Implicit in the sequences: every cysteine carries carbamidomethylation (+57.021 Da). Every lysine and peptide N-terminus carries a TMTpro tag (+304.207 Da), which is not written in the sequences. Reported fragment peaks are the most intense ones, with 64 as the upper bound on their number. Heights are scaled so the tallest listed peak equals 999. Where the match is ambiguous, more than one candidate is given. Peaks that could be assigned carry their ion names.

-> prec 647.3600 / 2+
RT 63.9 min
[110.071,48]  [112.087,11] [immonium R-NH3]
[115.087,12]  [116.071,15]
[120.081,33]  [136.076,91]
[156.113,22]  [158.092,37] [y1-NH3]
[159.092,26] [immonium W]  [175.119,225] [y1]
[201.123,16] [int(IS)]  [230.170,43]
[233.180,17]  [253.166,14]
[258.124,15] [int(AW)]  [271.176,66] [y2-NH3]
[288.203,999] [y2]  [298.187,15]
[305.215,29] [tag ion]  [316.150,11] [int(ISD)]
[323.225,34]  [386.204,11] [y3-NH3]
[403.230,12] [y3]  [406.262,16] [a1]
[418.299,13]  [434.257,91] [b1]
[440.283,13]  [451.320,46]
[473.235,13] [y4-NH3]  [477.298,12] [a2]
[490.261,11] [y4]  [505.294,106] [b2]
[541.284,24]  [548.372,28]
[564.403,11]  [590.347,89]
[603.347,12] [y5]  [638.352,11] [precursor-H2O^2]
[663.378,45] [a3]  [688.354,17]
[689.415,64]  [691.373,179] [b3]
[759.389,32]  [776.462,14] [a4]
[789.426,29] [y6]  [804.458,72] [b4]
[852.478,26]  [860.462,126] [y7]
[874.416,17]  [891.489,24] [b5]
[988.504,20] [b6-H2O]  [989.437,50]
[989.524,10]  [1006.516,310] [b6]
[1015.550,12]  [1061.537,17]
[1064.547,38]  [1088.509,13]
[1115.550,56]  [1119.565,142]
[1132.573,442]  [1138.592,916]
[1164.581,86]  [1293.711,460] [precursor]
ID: EAWISDIR (prob. 0.99)
Elemental formula: C52[13C]7H93N13[15N]2O17; Theoretical neutral mass: 1292.7049 Da; Share of listed intensity explained: 55%; Bond coverage: 7 of 7; Residues the ladder does not order: none

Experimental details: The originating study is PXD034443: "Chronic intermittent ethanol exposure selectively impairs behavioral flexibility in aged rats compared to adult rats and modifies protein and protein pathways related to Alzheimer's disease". The biological material was derived from Rattus norvegicus. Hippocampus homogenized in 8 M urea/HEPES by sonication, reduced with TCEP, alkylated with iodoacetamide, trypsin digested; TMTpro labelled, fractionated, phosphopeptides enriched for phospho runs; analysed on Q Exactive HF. The sample: material: hippocampus; time: young adult (8 weeks old at start); tmt mix: ethanol gavage and water gavage rats; fraction: 22. Proteolytic enzyme: trypsin. Tandem mass spectra were obtained on Q Exactive HF.